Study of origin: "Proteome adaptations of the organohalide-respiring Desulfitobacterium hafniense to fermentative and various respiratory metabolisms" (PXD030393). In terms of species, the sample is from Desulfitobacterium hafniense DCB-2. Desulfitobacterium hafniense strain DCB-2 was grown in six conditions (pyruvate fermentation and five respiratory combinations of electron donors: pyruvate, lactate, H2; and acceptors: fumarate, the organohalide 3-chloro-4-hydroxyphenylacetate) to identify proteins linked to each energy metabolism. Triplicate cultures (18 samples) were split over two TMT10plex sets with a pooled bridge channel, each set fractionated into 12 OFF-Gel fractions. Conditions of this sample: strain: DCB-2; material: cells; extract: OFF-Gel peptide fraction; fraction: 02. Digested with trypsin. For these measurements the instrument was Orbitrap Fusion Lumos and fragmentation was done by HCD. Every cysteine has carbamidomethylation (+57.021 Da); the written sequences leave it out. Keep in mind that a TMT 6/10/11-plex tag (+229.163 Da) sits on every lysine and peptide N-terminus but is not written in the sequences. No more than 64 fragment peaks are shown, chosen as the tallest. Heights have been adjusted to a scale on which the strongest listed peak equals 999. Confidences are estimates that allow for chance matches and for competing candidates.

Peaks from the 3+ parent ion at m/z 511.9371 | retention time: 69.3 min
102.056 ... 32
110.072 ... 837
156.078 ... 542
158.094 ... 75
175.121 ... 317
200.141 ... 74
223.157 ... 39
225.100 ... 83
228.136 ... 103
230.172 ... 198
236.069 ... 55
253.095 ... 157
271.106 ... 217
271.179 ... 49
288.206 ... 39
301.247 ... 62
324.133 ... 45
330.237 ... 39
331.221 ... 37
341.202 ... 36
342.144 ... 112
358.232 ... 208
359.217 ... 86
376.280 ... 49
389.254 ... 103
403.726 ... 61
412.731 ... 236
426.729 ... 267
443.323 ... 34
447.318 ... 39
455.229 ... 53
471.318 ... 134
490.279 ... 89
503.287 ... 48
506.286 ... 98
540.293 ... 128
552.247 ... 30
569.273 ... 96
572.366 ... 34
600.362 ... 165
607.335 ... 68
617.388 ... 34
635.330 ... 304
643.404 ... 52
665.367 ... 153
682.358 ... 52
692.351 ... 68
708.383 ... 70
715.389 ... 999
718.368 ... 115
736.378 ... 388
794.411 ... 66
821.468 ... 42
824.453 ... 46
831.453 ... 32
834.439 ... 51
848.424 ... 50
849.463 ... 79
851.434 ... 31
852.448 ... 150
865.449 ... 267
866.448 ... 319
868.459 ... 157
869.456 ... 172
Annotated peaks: {"102.06": "immonium E", "110.07": "immonium H", "156.08": "y1+", "200.14": "int. IN-CO", "228.14": "int. IN", "230.17": "whole tag", "253.10": "y2-H2O+", "271.11": "y2+", "324.13": "y3-H2O+", "330.24": "a1+", "342.14": "y3+", "358.23": "b1+", "426.73": "b5++", "443.32": "a2+", "455.23": "y4+", "471.32": "b2+", "540.29": "b7++", "552.25": "y5-NH3+", "569.27": "y5+", "572.37": "a3+", "600.36": "b3+", "682.36": "y6+", "715.39": "b4+", "824.45": "a5+", "834.44": "b5-H2O+", "852.45": "b5+"}
Putative IDs:
- QIEDHINLADH - near certain, 99%
Mods: only the fixed ones
Molecular formula: C63[13C]4H105N18[15N]O22
Mass error: +7.1 ppm
Bond coverage: 10 of 10
Precursor neutral mass: 1532.789 Da
Residues whose order the peaks leave open: none